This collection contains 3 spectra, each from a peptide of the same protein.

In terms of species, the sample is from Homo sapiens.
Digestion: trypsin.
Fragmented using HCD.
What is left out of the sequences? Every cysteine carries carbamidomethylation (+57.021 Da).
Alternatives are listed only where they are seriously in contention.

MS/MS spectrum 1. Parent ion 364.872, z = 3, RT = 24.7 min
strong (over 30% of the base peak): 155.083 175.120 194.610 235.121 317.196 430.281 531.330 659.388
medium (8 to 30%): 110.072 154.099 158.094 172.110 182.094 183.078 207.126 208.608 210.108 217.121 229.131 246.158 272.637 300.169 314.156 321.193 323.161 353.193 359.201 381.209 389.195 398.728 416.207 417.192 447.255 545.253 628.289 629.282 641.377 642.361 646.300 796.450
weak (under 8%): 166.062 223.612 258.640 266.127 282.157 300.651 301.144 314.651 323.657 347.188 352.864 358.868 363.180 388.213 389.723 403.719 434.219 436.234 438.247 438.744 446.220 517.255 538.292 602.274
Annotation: {"175.120": "y1", "246.158": "y2", "317.196": "y3", "430.281": "y4", "531.330": "y5", "659.388": "y6", "796.450": "y7", "398.728": "y7(2+)", "447.255": "y8(2+)", "434.219": "b4", "158.094": "y1-17", "229.131": "y2-17", "300.169": "y3-17", "641.377": "y6-18", "642.361": "y6-17", "321.193": "y6-18(2+)", "389.723": "y7-18(2+)", "438.247": "y8-18(2+)", "438.744": "y8-17(2+)", "182.094": "b2-18", "183.078": "b2-17", "416.207": "b4-18", "417.192": "b4-17", "208.608": "b4-18(2+)", "545.253": "b5-17", "272.637": "b5-18(2+)", "646.300": "b6-17", "323.161": "b6-18(2+)", "323.657": "b6-17(2+)", "172.110": "a2", "358.868": "precursor-18(3+)", "207.126": "PH-28 internal", "235.121": "PH internal", "266.127": "HQ internal", "363.180": "PHQ internal", "110.072": "immonium H"}
Hits: {"QAPHQTLAAR": "confident"}

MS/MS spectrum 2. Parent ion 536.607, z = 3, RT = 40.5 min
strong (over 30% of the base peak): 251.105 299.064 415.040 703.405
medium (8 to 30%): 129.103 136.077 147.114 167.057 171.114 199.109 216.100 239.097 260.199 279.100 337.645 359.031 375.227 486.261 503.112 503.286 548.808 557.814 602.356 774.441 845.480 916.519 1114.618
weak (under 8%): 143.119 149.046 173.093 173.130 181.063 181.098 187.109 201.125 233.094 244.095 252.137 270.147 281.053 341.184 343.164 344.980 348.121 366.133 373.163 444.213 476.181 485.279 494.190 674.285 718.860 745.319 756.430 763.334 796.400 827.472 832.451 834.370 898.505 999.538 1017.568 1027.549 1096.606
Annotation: {"147.114": "y1", "260.199": "y2", "375.227": "y3", "503.286": "y4", "602.356": "y5", "703.405": "y6", "774.441": "y7", "845.480": "y8", "916.519": "y9", "1017.568": "y10", "1114.618": "y11", "557.814": "y11(2+)", "279.100": "b2", "366.133": "b3", "494.190": "b4", "763.334": "b7", "834.370": "b8", "129.103": "y1-18", "485.279": "y4-18", "486.261": "y4-17", "756.430": "y7-18", "827.472": "y8-18", "898.505": "y9-18", "1096.606": "y11-18", "548.808": "y11-18(2+)", "348.121": "b3-18", "476.181": "b4-18", "674.285": "b6-18", "745.319": "b7-18", "251.105": "a2", "171.114": "PT-28 internal", "173.093": "TA internal", "173.130": "TV-28 internal", "181.098": "PT-18 internal", "199.109": "PT internal", "201.125": "TV internal", "216.100": "SQ internal", "244.095": "QD internal", "252.137": "PTA-18 internal", "270.147": "PTA internal", "341.184": "PTAA internal", "343.164": "VQD internal", "444.213": "TVQD internal", "136.077": "immonium Y"}
Hits: {"DYSQPTAAATVQDIK": "confident"}

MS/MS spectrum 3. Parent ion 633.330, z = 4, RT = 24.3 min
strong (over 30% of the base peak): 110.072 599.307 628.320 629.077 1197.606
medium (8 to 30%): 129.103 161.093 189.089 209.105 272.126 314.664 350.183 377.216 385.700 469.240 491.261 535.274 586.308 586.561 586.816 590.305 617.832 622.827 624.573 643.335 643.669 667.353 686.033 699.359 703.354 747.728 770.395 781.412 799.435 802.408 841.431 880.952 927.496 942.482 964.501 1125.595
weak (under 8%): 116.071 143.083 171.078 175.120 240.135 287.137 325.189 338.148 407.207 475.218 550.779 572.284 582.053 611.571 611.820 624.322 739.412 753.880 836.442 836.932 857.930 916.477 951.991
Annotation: {"175.120": "y1", "377.216": "y3", "491.261": "y4", "628.320": "y5", "314.664": "y5(2+)", "699.359": "y6", "350.183": "y6(2+)", "770.395": "y7", "385.700": "y7(2+)", "841.431": "y8", "942.482": "y9", "550.779": "y11(2+)", "1197.606": "y12", "599.307": "y12(2+)", "703.354": "y14(2+)", "469.240": "y14(3+)", "753.880": "y15(2+)", "802.408": "y16(2+)", "535.274": "y16(3+)", "964.501": "y19(2+)", "643.335": "y19(3+)", "686.033": "y20(3+)", "747.728": "y22(3+)", "781.412": "y23(3+)", "586.308": "y23(4+)", "611.571": "y24(4+)", "189.089": "b2", "475.218": "b5", "799.435": "b8", "927.496": "b9", "1125.595": "b11", "667.353": "b13(2+)", "880.952": "b18(2+)", "916.477": "b19(2+)", "951.991": "b20(2+)", "590.305": "y12-18(2+)", "857.930": "y17-17(2+)", "171.078": "b2-18", "272.126": "b3-18", "622.827": "b12-18(2+)", "836.932": "b17-17(2+)", "161.093": "a2", "629.077": "precursor-17(4+)", "143.083": "AA internal", "209.105": "HA internal", "287.137": "TGQ internal", "325.189": "PVQ internal", "407.207": "PTHA internal", "110.072": "immonium H", "586.561": "y23(4+) 13C", "586.816": "y23(4+) 13C2", "611.820": "y24(4+) 13C", "643.669": "y19(3+) 13C"}
Hits: {"STTGQKPVQPTHAPGTTAAAHNTTR": "confident"}

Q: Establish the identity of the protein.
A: Lysosome-associated membrane glycoprotein 3 (LAMP3, Q9UQV4).

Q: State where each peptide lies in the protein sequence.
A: DYSQPTAAATVQDIK (35-49), QAPHQTLAAR (58-67), STTGQKPVQPTHAPGTTAAAHNTTR (179-203).

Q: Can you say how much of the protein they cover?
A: Sequence coverage is 12% (50 of 416 residues).